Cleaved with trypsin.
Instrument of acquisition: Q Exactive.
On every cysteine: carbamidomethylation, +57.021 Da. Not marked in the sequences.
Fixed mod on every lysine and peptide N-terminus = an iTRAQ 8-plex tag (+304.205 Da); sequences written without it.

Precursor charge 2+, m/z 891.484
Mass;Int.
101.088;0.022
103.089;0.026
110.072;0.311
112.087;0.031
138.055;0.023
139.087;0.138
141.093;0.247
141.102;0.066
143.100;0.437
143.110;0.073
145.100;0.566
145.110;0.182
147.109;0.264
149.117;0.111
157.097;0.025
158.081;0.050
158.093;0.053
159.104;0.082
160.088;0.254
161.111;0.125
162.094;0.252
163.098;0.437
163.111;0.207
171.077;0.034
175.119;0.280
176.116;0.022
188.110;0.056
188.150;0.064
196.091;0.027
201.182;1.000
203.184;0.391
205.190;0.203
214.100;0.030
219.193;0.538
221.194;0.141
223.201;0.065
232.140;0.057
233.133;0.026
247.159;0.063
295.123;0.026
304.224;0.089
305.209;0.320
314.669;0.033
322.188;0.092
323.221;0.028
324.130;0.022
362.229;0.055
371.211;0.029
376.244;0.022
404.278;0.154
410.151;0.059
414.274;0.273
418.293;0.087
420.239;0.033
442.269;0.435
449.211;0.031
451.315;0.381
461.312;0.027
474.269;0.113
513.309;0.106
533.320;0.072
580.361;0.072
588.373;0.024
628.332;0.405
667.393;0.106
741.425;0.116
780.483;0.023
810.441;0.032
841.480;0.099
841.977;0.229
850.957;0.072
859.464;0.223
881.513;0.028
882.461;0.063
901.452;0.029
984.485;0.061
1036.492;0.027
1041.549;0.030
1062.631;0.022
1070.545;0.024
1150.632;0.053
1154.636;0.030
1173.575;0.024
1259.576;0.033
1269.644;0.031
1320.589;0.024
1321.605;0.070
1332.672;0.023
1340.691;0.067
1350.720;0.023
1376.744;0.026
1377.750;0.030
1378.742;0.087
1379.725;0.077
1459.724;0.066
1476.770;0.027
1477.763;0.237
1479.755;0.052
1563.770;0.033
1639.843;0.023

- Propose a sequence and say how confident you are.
  * HADICTLSEK	99%

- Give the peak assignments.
  451.315 y1+, 580.361 y2+, 667.393 y3+, 780.483 y4+, 881.513 y5+, 1041.549 y6+, 1154.636 y7+, 1269.644 y8+, 1340.691 y9+, 442.269 b1+, 513.309 b2+, 628.332 b3+, 741.425 b4+, 901.452 b5+, 984.485 b6-H2O+, 414.274 a1+, 110.072 H immonium, 305.209 tag ion